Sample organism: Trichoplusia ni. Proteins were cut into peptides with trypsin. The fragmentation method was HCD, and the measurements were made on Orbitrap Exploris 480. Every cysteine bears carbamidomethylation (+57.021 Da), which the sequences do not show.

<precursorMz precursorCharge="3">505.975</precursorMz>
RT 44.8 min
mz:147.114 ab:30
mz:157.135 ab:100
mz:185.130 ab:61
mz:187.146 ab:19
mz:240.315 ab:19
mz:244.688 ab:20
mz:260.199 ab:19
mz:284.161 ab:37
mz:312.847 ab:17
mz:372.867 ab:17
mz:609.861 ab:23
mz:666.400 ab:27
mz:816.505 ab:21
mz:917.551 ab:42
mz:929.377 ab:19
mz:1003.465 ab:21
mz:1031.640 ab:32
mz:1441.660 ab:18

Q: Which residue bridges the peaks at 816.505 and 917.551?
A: Gap of 101.046 observed, consistent with residue mass 101.048 for threonine (T).

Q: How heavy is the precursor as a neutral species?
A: The expression (m/z − 1.00728) × 3 evaluates to 1514.903 Da.

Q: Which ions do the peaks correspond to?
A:
ion	m/z
y(1)	147.114
a(2)	157.135
b(2)	185.130
y(3)++	187.146
y(2)	260.199
y(11)++	609.861
y(12)++	666.400
y(7)	816.505
y(8)	917.551

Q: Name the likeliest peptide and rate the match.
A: ALLSTITTGREIIK
Posterior probability: 99%
Competing matches: none in contention

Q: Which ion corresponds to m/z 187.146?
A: You are looking at y(3)++ at m/z 187.146, which corresponds to the last 3 residues (IIK), charge 2+.

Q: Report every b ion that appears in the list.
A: b2.

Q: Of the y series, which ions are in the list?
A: y1, y2, y3, y7, y8, y11 and y12.